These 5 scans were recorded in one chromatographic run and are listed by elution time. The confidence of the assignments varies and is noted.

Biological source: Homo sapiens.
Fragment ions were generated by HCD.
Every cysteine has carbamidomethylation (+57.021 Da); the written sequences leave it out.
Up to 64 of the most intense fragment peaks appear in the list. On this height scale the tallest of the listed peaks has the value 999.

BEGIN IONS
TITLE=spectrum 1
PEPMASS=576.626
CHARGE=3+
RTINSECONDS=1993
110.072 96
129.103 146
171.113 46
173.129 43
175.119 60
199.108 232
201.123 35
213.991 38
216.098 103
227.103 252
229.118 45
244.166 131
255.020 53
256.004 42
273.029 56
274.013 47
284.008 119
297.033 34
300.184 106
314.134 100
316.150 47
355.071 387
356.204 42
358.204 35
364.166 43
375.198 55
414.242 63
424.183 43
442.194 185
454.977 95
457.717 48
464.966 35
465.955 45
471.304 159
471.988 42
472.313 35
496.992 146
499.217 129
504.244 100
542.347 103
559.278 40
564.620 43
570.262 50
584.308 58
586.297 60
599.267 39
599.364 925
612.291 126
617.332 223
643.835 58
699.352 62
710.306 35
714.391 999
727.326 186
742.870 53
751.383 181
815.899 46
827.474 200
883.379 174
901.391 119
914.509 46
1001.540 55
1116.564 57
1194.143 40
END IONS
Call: PESQGLDSSLDGAARPK
Assignment confidence: 99%
Modifications: none
Formula: C71H118N22O28
Intensity explained: 72%
Neutral mass: 1726.856 Da
Peak assignments: 129.103 (y1-H2O); 171.113 (GL internal); 173.129 (SL-CO internal); 199.108 (a2); 201.123 (SL internal); 216.098 (SQ internal); 227.103 (b2); 229.118 (LD internal); 244.166 (y2); 300.184 (y6²⁺); 314.134 (b3); 316.150 (LDS internal); 356.204 (GAAR internal); 414.242 (y8²⁺); 424.183 (b4-H2O); 442.194 (b4); 471.304 (y4); 499.217 (b5); 542.347 (y5); 584.308 (a6); 599.364 (y6); 612.291 (b6); 643.835 (y13²⁺); 699.352 (y14-NH3²⁺); 710.306 (b7-NH3); 714.391 (y7); 727.326 (b7); 742.870 (y15-NH3²⁺); 751.383 (y15²⁺); 815.899 (y16²⁺); 827.474 (y8); 883.379 (b9-H2O); 901.391 (b9); 914.509 (y9); 1001.540 (y10); 1116.564 (y11)

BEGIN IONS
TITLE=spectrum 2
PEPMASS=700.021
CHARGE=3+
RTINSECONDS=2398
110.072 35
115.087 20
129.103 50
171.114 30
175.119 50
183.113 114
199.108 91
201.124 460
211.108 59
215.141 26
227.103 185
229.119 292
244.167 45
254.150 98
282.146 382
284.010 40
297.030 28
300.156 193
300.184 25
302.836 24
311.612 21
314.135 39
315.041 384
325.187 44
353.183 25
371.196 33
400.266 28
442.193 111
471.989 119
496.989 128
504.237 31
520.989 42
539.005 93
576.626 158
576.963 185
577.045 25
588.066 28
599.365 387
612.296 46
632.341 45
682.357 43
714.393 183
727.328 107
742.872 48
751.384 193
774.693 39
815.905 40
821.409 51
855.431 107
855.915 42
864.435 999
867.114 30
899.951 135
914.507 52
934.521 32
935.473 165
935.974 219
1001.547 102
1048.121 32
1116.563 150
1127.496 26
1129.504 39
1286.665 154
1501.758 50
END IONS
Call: EVAAPESQGLDSSLDGAARPK
Assignment confidence: 99%
Modifications: none
Formula: C87H144N26O34
Intensity explained: 71%
Neutral mass: 2097.041 Da
Peak assignments: 129.103 (y1-H2O); 171.114 (VA internal); 199.108 (PE-CO internal); 201.124 (a2); 211.108 (b2-H2O); 227.103 (PE internal); 229.119 (b2); 244.167 (y2); 282.146 (b3-H2O); 300.156 (b3); 300.184 (y6²⁺); 314.135 (PES internal); 353.183 (b4-H2O); 371.196 (b4); 400.266 (y3); 442.193 (PESQ internal); 599.365 (y6); 612.296 (PESQGL internal); 714.393 (y7); 742.872 (y15-NH3²⁺); 751.384 (y15²⁺); 815.905 (y16²⁺); 855.431 (y17-H2O²⁺); 855.915 (y17-NH3²⁺); 864.435 (y17²⁺); 899.951 (y18²⁺); 914.507 (y9); 935.473 (y19²⁺); 935.974 (y19²⁺ M+1); 1001.547 (y10); 1116.563 (y11); 1286.665 (y13); 1501.758 (y15)

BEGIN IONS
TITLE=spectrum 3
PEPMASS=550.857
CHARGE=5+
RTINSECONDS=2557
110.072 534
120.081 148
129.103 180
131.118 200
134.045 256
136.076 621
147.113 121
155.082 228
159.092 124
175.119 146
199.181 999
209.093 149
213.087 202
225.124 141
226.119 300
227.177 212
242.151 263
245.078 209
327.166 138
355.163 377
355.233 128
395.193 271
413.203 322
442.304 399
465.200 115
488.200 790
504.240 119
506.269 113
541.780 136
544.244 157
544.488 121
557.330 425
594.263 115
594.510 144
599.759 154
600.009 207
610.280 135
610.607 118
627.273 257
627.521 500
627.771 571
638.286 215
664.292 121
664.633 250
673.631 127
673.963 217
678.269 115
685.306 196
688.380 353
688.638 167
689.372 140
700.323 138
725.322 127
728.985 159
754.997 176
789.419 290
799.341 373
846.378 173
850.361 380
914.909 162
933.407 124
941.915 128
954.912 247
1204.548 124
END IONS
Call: LLQPDMSHHYESWFRPTHPGAED
Assignment confidence: 90%
Modifications: none
Formula: C123H172N34O37S
Intensity explained: 38%
Neutral mass: 2749.249 Da
Peak assignments: 110.072 (H immonium); 120.081 (F immonium); 134.045 (y1); 136.076 (Y immonium); 159.092 (W immonium); 199.181 (a2); 226.119 (PGA internal); 227.177 (b2); 245.078 (y2-H2O); 355.163 (PGAE internal); 355.233 (b3); 488.200 (y5); 610.280 (y15³⁺); 700.323 (y12²⁺); 799.341 (y20³⁺); 846.378 (y14²⁺); 914.909 (y15²⁺); 1204.548 (b10-H2O)

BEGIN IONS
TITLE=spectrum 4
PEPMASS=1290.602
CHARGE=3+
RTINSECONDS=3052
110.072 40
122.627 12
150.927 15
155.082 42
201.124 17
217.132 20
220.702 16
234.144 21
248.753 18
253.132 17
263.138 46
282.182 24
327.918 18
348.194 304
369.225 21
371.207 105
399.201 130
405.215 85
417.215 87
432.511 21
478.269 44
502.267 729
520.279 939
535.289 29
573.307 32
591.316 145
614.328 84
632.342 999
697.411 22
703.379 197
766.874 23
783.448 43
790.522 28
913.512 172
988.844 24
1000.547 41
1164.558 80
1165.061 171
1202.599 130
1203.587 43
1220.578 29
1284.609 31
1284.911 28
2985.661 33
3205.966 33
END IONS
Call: PEVDFSQGYELPGASSRVTCEDLESDSPLAPGPFSK via the M+1 peak
Assignment confidence: 35%
Other possibilities: PEVDFSQ[+0.9840]GYELPGASSRVTCEDLESDSPLAPGPFSK, probability 25%
A deamidated peptide is hard to tell from a heavier isotope of the unmodified one.
Neutral mass: 3868.784 Da (M+1 peak)
Peak assignments (best match): 234.144 (y2); 282.182 (PLA internal); 399.201 (PGPF internal); 478.269 (y4); 535.289 (y5); 614.328 (y6-H2O); 632.342 (y6); 703.379 (y7); 913.512 (y9); 1000.547 (y10); 1202.599 (y12); 1284.609 (precursor-NH3³⁺)

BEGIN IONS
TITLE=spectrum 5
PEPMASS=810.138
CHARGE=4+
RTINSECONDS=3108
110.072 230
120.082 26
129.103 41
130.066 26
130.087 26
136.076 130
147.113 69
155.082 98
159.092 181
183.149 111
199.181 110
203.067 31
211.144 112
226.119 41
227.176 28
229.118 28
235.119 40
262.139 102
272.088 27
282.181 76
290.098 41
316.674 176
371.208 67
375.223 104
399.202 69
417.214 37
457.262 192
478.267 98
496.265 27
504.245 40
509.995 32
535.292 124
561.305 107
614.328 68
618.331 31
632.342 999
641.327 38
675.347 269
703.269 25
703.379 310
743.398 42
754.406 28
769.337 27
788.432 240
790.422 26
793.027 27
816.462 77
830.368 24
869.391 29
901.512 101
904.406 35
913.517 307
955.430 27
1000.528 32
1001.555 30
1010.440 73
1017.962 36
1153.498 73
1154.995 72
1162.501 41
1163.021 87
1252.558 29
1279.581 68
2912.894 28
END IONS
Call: [+43.0058]-QGYELPGASSRVTCEDLESDSPLAPGPFSK
Assignment confidence: 90%
Modifications: carbamylation on the N-terminus
Formula: C138H213N37O51S
Intensity explained: 55%
Neutral mass: 3236.523 Da
Peak assignments: 120.082 (F immonium); 129.103 (y1-H2O); 130.087 (y1-NH3); 136.076 (Y immonium); 147.113 (y1); 155.082 (PG internal); 183.149 (LP-CO internal); 203.067 (SD internal); 211.144 (LP internal); 226.119 (PGA internal); 229.118 (DL internal); 272.088 (SDS-H2O internal); 282.181 (PLA internal); 290.098 (SDS internal); 316.674 (y6²⁺); 399.202 (PGPF internal); 457.262 (y9²⁺); 478.267 (y4); 535.292 (y5); 614.328 (y6-H2O); 632.342 (y6); 703.379 (y7); 816.462 (y8); 913.517 (y9)